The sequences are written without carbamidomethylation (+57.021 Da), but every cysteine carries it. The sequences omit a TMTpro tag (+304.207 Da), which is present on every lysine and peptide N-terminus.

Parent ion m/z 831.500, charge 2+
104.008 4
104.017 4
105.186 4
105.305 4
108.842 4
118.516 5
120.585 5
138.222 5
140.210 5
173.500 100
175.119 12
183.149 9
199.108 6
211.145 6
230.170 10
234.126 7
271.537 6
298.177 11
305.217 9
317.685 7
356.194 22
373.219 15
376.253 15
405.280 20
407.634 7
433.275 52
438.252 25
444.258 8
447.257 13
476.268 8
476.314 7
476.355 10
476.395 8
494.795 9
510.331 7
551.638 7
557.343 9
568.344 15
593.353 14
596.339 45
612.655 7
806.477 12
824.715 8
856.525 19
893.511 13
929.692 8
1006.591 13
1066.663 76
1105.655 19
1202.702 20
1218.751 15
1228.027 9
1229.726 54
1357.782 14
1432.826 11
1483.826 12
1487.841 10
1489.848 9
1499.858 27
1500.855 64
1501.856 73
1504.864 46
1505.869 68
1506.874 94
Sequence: QYPISLVLAPTR 99%
Modifications: only the fixed ones | Formula: C71[13C]7H129N17[15N]2O20 | Calculated monoisotopic mass: 1660.9837 Da | Share of listed intensity explained: 36% | Cleavages seen: 9 of 11 | Precursor neutral mass: 1660.985 Da
Annotated peaks: 175.119 = y(1), 298.177 = int. PIS, 305.217 = whole tag, 356.194 = y(3)-NH3, 373.219 = y(3), 405.280 = a(1), 433.275 = b(1), 444.258 = y(4), 510.331 = int. PISLV, 557.343 = y(5), 568.344 = a(2), 596.339 = b(2), 806.477 = b(4), 856.525 = y(8), 893.511 = b(5), 1006.591 = b(6), 1066.663 = y(10), 1105.655 = b(7), 1218.751 = b(8), 1229.726 = y(11)

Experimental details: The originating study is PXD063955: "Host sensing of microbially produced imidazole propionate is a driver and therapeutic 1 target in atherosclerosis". Sample species: Mus musculus. Digestion was done with trypsin. For these measurements the instrument was Orbitrap Fusion and fragmentation was done by HCD.